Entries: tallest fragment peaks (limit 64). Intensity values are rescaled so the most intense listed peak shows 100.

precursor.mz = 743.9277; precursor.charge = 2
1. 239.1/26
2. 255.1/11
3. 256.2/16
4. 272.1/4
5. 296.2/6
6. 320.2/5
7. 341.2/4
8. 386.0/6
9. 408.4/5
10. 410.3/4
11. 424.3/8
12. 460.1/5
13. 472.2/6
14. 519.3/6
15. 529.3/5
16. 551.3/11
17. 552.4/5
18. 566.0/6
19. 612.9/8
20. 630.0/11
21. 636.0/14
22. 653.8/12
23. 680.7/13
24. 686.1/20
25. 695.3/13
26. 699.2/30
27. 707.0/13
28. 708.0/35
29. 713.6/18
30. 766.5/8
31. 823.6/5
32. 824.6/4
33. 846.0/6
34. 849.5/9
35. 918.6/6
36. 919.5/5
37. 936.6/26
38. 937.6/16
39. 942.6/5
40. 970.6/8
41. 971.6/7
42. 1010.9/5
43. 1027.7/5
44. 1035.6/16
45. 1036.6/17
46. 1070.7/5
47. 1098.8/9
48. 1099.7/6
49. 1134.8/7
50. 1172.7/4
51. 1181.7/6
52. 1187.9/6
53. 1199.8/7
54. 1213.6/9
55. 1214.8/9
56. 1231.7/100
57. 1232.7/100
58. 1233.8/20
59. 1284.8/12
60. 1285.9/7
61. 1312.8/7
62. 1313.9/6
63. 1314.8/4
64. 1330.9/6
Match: VRPVVSQGFGATIR 0.99
Chemical formula: C66H111N21O18
Monoisotopic mass: 1485.8416 Da
Share of listed intensity explained: 40%
Bonds covered: 11 of 13
Precursor neutral mass: 1485.841 Da
Peak labels:
- 239.1: b2-NH3
- 256.2: b2
- 424.3: a4
- 551.3: b5
- 552.4: b5 iso1
- 766.5: b7
- 823.6: b8
- 849.5: y8
- 918.6: y9-H2O
- 936.6: y9
- 937.6: y9 iso1
- 942.6: a9
- 970.6: b9
- 1027.7: b10
- 1035.6: y10
- 1070.7: a11
- 1098.8: b11
- 1099.7: b11 iso1
- 1181.7: b12-H2O
- 1199.8: b12
- 1213.6: y12-H2O
- 1231.7: y12
- 1312.8: b13
- 1313.9: b13 iso1

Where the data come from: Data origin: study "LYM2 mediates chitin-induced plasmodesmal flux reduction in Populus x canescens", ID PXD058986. The sample material stems from Populus tremula x Populus alba. Leaf extract chitin magnetic-bead pull-down, SDS-PAGE, excised gel region in-gel trypsin digest, C18 stage tip; nanoLC on Acclaim PepMap RSLC, Orbitrap Velos Pro, data-dependent top15 CID in ion trap (MaxQuant peak lists). The sample: strain: INRA 717-1B4; material: leaf; extract: chitin bead affinity pull-down, SDS-PAGE gel slice in-gel tryptic digest. Digested with trypsin. Measured on LTQ Orbitrap Velos. MS2 resolution: low (0.5 m/z tolerance).